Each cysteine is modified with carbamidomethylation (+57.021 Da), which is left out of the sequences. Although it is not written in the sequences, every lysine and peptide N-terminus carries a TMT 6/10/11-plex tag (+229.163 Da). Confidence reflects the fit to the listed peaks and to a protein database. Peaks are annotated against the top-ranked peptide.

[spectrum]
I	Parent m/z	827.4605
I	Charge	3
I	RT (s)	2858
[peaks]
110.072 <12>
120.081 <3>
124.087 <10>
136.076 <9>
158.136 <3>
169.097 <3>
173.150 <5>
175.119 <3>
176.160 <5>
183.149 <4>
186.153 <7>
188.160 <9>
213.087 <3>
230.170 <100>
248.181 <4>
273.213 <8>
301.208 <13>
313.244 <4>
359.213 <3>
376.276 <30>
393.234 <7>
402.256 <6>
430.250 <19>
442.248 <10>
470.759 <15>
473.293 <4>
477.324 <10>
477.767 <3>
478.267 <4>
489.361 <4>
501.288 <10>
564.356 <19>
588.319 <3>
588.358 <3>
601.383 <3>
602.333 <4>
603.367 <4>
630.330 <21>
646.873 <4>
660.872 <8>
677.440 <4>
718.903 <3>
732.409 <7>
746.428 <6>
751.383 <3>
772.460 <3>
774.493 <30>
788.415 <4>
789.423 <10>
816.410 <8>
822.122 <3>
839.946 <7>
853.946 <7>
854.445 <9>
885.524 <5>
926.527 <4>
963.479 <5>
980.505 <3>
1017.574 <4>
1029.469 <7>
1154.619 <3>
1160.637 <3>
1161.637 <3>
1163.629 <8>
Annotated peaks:
376.276 → y1
477.324 → y2
564.356 → y3
677.440 → y4
774.493 → y5
1017.574 → y7
1160.637 → y8
301.208 → b1
430.250 → b2
501.288 → b3
630.330 → b4
816.410 → b5
963.479 → b6
660.872 → b7(2+)
789.423 → b9(2+)
853.946 → b10(2+)
885.524 → y6-18
273.213 → a1
402.256 → a2
473.293 → a3
602.333 → a4
788.415 → a5
120.081 → F immonium
230.170 → cleaved tag
854.445 → b10(2+) isotope
1161.637 → y8 isotope
Ranked matches:
1. AEAEWFKE(me)NEPLSTK [90%]
Mods: methylation on E8
Calculated monoisotopic mass: 2479.3567 Da
Precursor error: +1.2 ppm
Matched intensity: 64%
Observed mass: 2479.360 Da
Order not shown by the fragments: none

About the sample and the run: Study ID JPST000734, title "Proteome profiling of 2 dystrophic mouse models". The sample was taken from Mus musculus. Digest: trypsin. Fragmentation was carried out by HCD, with Q Exactive as the instrument.